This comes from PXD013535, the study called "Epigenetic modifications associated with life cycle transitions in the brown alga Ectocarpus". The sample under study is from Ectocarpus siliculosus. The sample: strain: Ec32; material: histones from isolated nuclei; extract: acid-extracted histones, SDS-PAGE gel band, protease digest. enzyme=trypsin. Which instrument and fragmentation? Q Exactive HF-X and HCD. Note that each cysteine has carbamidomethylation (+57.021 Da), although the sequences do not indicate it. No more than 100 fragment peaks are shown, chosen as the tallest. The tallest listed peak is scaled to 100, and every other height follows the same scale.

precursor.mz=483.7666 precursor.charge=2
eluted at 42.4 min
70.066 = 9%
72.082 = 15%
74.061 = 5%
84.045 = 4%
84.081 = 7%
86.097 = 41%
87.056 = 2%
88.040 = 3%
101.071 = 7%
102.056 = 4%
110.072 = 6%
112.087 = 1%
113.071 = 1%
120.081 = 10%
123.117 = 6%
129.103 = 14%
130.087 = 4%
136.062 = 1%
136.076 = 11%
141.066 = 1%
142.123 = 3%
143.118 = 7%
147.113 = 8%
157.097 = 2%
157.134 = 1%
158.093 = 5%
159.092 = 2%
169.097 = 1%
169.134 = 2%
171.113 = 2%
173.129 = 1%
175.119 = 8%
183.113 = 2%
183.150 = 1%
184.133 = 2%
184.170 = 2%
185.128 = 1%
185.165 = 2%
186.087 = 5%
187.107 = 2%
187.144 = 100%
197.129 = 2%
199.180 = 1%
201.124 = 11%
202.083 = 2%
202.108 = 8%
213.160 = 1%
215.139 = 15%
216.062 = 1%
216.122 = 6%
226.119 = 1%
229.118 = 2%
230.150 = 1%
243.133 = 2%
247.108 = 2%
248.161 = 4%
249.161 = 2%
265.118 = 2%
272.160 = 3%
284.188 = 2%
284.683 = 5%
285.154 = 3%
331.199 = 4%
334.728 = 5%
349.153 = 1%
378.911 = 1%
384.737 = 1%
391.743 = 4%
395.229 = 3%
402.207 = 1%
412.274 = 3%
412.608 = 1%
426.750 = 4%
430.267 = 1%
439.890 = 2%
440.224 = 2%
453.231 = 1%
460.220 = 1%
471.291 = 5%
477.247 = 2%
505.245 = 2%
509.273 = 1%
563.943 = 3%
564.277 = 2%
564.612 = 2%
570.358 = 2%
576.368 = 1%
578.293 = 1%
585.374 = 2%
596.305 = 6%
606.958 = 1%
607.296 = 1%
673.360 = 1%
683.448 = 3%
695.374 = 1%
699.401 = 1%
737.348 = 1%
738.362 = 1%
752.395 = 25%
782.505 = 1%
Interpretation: TIGVSNFTK [confident]
Molecular formula: C43H71N11O14 | Monoisotopic mass: 965.5182 Da | Precursor error: +0.5 ppm | Explained intensity: 58% | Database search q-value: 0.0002 | Taxon: Ectocarpus siliculosus | Residues the ladder does not order: T1-I2
Fragment assignments:
- 147.113: y1 +K
- 248.161: y2 +T
- 395.229: y3 +F
- 509.273: y4 +N
- 596.305: y5 +S
- 695.374: y6 +V
- 752.395: y7 +G
- 215.139: b2 +TI
- 272.160: b3 +G
- 129.103: y1-H2O
- 130.087: y1-NH3
- 230.150: y2-H2O
- 578.293: y5-H2O
- 197.129: b2-H2O
- 74.061: a1
- 187.144: a2
- 143.118: int(IG-CO)
- 157.097: int(GV)
- 169.097: int(VS-H2O)
- 171.113: int(IG)
- 187.107: int(VS)
- 202.083: int(SN)
- 349.153: int(SNF)
- 72.082: immonium V
- 84.081: immonium K-NH3
- 86.097: immonium L/I
- 87.056: immonium N
- 120.081: immonium F